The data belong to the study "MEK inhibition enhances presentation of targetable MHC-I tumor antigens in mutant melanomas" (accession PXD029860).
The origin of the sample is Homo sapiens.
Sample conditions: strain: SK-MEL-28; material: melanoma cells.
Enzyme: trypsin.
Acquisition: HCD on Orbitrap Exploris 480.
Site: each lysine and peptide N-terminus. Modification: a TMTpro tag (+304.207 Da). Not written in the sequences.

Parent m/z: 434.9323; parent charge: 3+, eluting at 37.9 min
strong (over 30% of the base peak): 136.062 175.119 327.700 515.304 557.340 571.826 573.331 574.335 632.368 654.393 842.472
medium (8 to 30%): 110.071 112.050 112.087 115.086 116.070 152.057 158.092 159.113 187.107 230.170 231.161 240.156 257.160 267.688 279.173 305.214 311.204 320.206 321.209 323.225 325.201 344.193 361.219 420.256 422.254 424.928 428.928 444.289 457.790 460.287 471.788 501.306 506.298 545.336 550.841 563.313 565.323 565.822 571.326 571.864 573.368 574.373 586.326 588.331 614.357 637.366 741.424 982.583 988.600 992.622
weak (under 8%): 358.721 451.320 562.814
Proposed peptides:
#1 RTSPPVSVR | 0.99
Molecular formula: C50[13C]7H100N16[15N]2O16
Monoisotopic mass: 1301.7740 Da
Bonds covered: 8 of 8
Source protein: Syntaphilin (SNPH, O15079)
Location: 18-26
Species: Homo sapiens
Observed mass: 1301.775 Da
Order not fixed by the main ion series: none
Fragment assignments:
175.119: y1
361.219: y3
460.287: y4
557.340: y5
279.173: y5^2+
654.393: y6
327.700: y6^2+
741.424: y7
842.472: y8
231.161: b1^2+
325.201: b3^2+
422.254: b5^2+
471.788: b6^2+
515.304: b7^2+
158.092: y1-17
257.160: y2-17
344.193: y3-17
637.366: y6-17
545.336: b2-17
632.368: b3-17
506.298: b7-18^2+
428.928: precursor-18^3+
159.113: int. VS-28
187.107: int. VS
112.087: immonium R-17
305.214: tag ion